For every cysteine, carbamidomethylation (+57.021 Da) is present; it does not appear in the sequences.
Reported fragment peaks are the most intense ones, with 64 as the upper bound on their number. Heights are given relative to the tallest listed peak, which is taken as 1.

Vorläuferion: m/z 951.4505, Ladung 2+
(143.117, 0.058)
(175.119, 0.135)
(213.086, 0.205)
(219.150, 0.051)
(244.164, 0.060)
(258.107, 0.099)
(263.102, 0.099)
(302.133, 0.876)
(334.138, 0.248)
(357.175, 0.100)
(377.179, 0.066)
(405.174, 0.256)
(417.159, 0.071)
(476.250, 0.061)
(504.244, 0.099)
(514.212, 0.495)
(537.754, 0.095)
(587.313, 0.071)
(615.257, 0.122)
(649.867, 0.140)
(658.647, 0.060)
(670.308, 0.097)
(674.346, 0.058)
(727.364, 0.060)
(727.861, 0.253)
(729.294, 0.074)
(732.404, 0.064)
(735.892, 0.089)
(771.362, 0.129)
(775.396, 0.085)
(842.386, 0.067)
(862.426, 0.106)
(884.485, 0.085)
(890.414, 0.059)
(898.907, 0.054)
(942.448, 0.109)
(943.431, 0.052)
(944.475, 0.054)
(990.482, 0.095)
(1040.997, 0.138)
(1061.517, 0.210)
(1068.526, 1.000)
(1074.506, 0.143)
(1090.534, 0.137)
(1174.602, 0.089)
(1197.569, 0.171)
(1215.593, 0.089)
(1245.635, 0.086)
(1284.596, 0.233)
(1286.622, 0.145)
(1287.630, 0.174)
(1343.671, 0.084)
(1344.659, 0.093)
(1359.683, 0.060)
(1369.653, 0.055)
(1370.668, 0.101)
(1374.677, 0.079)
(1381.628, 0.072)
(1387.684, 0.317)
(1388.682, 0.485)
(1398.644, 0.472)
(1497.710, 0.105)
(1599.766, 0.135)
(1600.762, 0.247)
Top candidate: FDAAVNSEPSLTGTSSYR
Chance of being right: 99%
Calculated monoisotopic mass: 1900.8803 Da
Error: +3.2 ppm
Matched intensity: 35%
Backbone bonds with an ion: 10 of 17
Measured neutral mass: 1900.886 Da
Order taken from the database: F1-D2, P9-L11, G13-Y17
Peaks accounted for:
(143.117, 0.058) (n/a)
(175.119, 0.135) (y1)
(213.086, 0.205) (n/a)
(219.150, 0.051) (n/a)
(244.164, 0.060) (n/a)
(258.107, 0.099) (DAA internal)
(263.102, 0.099) (b2)
(302.133, 0.876) (n/a)
(334.138, 0.248) (b3)
(357.175, 0.100) (DAAV internal)
(377.179, 0.066) (a4)
(405.174, 0.256) (b4)
(417.159, 0.071) (n/a)
(476.250, 0.061) (a5)
(504.244, 0.099) (b5)
(514.212, 0.495) (n/a)
(537.754, 0.095) (n/a)
(587.313, 0.071) (n/a)
(615.257, 0.122) (n/a)
(649.867, 0.140) (n/a)
(658.647, 0.060) (n/a)
(670.308, 0.097) (y6)
(674.346, 0.058) (n/a)
(727.364, 0.060) (n/a)
(727.861, 0.253) (n/a)
(729.294, 0.074) (n/a)
(732.404, 0.064) (n/a)
(735.892, 0.089) (n/a)
(771.362, 0.129) (y7)
(775.396, 0.085) (n/a)
(842.386, 0.067) (n/a)
(862.426, 0.106) (n/a)
(884.485, 0.085) (n/a)
(890.414, 0.059) (n/a)
(898.907, 0.054) (n/a)
(942.448, 0.109) (n/a)
(943.431, 0.052) (n/a)
(944.475, 0.054) (n/a)
(990.482, 0.095) (n/a)
(1040.997, 0.138) (n/a)
(1061.517, 0.210) (n/a)
(1068.526, 1.000) (y10)
(1074.506, 0.143) (n/a)
(1090.534, 0.137) (n/a)
(1174.602, 0.089) (n/a)
(1197.569, 0.171) (y11)
(1215.593, 0.089) (n/a)
(1245.635, 0.086) (n/a)
(1284.596, 0.233) (y12)
(1286.622, 0.145) (n/a)
(1287.630, 0.174) (n/a)
(1343.671, 0.084) (n/a)
(1344.659, 0.093) (n/a)
(1359.683, 0.060) (n/a)
(1369.653, 0.055) (n/a)
(1370.668, 0.101) (n/a)
(1374.677, 0.079) (n/a)
(1381.628, 0.072) (y13-NH3)
(1387.684, 0.317) (n/a)
(1388.682, 0.485) (n/a)
(1398.644, 0.472) (y13)
(1497.710, 0.105) (y14)
(1599.766, 0.135) (n/a)
(1600.762, 0.247) (n/a)

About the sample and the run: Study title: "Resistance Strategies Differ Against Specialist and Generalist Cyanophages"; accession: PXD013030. Peptides were produced with trypsin as the protease. Instrument: Q Exactive, HCD.